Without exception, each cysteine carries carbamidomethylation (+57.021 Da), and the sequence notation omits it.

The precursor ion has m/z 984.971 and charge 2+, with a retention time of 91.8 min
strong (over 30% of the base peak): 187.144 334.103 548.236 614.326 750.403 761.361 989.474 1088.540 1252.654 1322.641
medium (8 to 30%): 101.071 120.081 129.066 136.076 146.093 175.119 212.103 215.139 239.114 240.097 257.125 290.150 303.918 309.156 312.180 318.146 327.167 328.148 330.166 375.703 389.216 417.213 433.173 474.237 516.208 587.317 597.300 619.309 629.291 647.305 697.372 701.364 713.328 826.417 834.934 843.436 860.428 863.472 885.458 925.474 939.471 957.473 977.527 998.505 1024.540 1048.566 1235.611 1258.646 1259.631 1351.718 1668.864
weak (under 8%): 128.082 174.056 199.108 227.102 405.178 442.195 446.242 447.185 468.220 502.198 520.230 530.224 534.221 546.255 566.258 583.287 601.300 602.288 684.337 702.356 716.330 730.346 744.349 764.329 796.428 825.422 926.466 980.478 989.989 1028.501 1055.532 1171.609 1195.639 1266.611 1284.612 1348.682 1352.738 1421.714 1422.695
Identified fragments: 101.07 -> Imm-Q, 120.08 -> Imm-F, 187.14 -> a2, 215.14 -> b2, 330.17 -> b3, 389.22 -> y3, 405.18 -> int. W[+31.9898]VS, 433.17 -> int. DW[+31.9898]V, 447.19 -> int. IDW[+31.9898], 468.22 -> int. PQNQ, 530.22 -> b4-H2O, 546.26 -> int. IDW[+31.9898]V, 548.24 -> b4, 597.30 -> y5-NH3, 614.33 -> y5, 619.31 -> a5, 629.29 -> b5-H2O, 647.31 -> b5, 702.36 -> y12-H2O++, 716.33 -> b6-H2O, 761.36 -> y6, 796.43 -> y7-CH4SO, 860.43 -> y7, 925.47 -> y8-CH4SO, 980.48 -> b8, 989.47 -> y8, 1024.54 -> y9-CH4SO, 1088.54 -> y9, 1171.61 -> y10-CH4SO, 1235.61 -> y10, 1258.65 -> y11-CH4SO, 1322.64 -> y11, 1421.71 -> y12
Best match: TIDW[+31.9898]VSFVEVM[+15.9949]PQNQK (strong, 90%)
Mods: dioxidation on W4 and oxidation on M11
Chemical formula: C87H133N21O29S
Theoretical neutral mass: 1967.9299 Da
Matched intensity: 45%

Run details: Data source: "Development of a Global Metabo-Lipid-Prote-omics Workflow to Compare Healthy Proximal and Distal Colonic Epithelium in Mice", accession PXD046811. Sample from Mus musculus. Sample details: genotype: wild type; health: healthy. Peptides were generated by digestion with trypsin. For these measurements the instrument was Q Exactive HF-X and fragmentation was done by HCD.